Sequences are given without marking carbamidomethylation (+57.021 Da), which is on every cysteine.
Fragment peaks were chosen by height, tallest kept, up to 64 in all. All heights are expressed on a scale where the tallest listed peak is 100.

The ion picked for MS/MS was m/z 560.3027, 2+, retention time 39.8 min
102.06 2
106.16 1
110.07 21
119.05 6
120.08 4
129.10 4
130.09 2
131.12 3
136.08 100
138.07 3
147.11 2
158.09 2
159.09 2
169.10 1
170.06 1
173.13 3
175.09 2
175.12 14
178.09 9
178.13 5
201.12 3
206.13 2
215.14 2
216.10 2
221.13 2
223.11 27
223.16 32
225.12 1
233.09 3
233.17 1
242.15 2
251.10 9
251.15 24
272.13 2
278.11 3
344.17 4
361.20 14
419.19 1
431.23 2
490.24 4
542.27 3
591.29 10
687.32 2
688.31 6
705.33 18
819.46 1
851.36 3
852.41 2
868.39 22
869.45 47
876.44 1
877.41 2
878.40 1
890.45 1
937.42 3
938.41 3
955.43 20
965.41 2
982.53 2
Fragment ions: 175.12 [y1 +R], 869.45 [y7], 982.53 [y8 +L], 251.15 [b2 +HL], 158.09 [y1-NH3], 852.41 [y7-NH3], 223.16 [a2], 169.10 [int PA], 419.19 [int PASY], 110.07 [immonium H], 136.08 [immonium Y]
Possible peptides:
* HLPASYLYR | 90%
Molecular formula: C53H78N14O13; Precursor error: +3.2 ppm; Bonds covered: 3 of 8; From protein: Raftlin-2 (RFTN2, Q52LD8); Location: 91-99; Order not fixed by the main ion series: P3-Y8
Probably mixed in: YSYNTEWR [z=2] - 251.10 [b2], 361.20 [y2], 490.24 [y3], 591.29 [y4], 705.33 [y5], 868.39 [y6], 955.43 [y7]

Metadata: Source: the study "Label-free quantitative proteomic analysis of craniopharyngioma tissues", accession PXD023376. Material from Homo sapiens was analysed. Conditions of this sample: material: tumor tissue; clinical group: adamantinomatous craniopharyngioma. The protease here was trypsin. Recorded with HCD fragmentation (instrument: Q Exactive Plus).